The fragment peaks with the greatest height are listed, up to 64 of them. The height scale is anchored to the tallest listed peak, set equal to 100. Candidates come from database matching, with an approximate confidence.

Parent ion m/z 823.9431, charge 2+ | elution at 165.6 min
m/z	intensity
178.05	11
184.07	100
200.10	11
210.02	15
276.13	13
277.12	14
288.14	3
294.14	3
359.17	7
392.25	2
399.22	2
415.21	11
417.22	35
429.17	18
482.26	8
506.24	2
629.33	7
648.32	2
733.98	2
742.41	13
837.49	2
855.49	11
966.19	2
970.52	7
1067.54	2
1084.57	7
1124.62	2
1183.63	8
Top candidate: DPVGLFLLDNVVAQF (0.99)
PTMs: none
Formula: C78H119N17O22
Calculated mass: 1645.8716 Da
Intensity explained: 30%
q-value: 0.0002
Neutral mass: 1645.872 Da
Residues whose order the peaks leave open: D1-L5, V12-A13, Q14-F15
Explained peaks: y2-H2O = 276.13 | y2-NH3 = 277.12 | y2 = 294.14 | b5 = 482.26 | b6 = 629.33 | b7 = 742.41 | b8-H2O = 837.49 | b8 = 855.49 | b9 = 970.52 | b10-NH3 = 1067.54 | b10 = 1084.57 | b11 = 1183.63

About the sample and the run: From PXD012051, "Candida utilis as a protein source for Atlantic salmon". Organism of origin: Salmo salar. Digestion enzyme: trypsin. Acquired on Q Exactive.